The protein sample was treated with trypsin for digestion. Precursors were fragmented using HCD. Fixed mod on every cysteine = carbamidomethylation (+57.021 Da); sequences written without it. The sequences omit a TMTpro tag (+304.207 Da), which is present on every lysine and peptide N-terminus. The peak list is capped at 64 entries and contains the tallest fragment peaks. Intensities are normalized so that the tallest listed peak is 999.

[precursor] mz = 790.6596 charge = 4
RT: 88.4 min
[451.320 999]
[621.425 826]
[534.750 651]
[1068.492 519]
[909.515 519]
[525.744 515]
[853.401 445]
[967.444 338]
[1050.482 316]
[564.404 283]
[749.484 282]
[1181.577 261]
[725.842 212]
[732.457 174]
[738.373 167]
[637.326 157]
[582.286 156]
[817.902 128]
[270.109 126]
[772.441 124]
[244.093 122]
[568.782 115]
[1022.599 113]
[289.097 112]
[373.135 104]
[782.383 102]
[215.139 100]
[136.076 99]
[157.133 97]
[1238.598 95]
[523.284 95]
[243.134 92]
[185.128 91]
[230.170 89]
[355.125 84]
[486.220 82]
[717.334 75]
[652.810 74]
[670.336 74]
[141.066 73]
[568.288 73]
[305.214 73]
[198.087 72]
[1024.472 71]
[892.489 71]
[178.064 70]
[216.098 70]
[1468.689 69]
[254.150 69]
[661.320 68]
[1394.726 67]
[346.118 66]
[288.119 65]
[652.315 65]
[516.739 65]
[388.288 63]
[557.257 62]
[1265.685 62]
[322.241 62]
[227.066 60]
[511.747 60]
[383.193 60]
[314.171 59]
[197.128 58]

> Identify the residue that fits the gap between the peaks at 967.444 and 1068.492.
The gap equals 101.048 and corresponds to threonine (T), which has a residue mass of 101.048.

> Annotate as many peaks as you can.
451.320 is y1 | 564.404 is y2 | 621.425 is y3 | 749.484 is y4 | 909.515 is y5 | 1022.599 is y6 | 1265.685 is y8 | 1394.726 is y9 | 523.284 is b1 | 637.326 is b2 | 738.373 is b3 | 853.401 is b4 | 967.444 is b5 | 1068.492 is b6 | 1181.577 is b7 | 1238.598 is b8 | 1468.689 is b10 | 732.457 is y4-NH3 | 892.489 is y5-NH3 | 1050.482 is b6-H2O | 157.133 is IA-CO internal | 185.128 is IA internal | 197.128 is TL-H2O internal | 198.087 is NT-H2O internal | 215.139 is TL internal | 216.098 is NT internal | 243.134 is EI internal | 244.093 is DQ internal | 270.109 is GTE-H2O internal | 288.119 is GTE internal | 289.097 is CQ internal | 314.171 is EIA internal | 346.118 is CQG internal | 355.125 is EDQ-H2O internal | 373.135 is EDQ internal | 486.220 is IEDQ internal | 305.214 is whole tag

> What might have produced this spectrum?
1. W[Dioxidation]NTDNTLGTEIAIEDQICQGLK, probability 90%

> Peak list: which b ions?
b1, b2, b3, b4, b5, b6, b7, b8 and b10.

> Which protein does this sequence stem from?
Non-selective voltage-gated ion channel VDAC2 (Vdac2, Q60930, Mus musculus), residues 87 to 108.